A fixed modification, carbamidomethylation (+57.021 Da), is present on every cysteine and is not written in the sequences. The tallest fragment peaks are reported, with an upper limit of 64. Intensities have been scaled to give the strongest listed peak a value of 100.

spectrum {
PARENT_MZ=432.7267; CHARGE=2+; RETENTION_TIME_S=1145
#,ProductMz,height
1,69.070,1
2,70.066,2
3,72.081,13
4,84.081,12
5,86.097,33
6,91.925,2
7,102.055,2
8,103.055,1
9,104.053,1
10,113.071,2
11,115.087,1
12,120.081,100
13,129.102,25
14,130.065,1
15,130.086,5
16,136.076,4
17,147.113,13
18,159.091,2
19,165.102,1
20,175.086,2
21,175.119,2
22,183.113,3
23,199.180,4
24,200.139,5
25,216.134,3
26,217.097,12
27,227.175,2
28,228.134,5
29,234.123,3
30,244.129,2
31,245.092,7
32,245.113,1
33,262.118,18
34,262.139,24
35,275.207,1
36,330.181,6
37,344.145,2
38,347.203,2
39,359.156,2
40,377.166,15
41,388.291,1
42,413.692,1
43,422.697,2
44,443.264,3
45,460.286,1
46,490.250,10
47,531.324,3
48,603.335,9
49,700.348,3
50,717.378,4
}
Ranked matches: {"FNIIDDK": "almost certain"}
Mods: none
Theoretical neutral mass: 863.4389 Da
Error: -0.0 ppm
Bonds covered: 6 of 6
Organism: Acetivibrio thermocellus
Neutral mass: 863.439 Da
Assigned peaks: imm. K-NH3 (84.081), imm. L/I (86.097), imm. F (120.081), y1-H2O (129.102), y1-NH3 (130.086), y1 (147.113), int(II-CO) (199.180), int(NI-CO) (200.139), int(II) (227.175), int(NI) (228.134), a2 (234.123), y2-H2O (244.129), b2-NH3 (245.092), y2-NH3 (245.113), b2 (262.118), y2 (262.139), int(IDD) (344.145), y3-H2O (359.156), y3 (377.166), y4 (490.250), y5 (603.335), y6-NH3 (700.348), y6 (717.378)

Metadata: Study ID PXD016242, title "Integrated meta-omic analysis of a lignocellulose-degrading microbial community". Sample conditions: organism: SEM1b microbial consortium (Ruminiclostridium thermocellum, Coprothermobacter proteolyticus, Methanothermobacter thermautotrophicus and others); material: cells from culture; medium: spruce cellulose medium; time: 13 h. The protein sample was treated with trypsin for digestion. How were the spectra acquired? On Q Exactive, using HCD.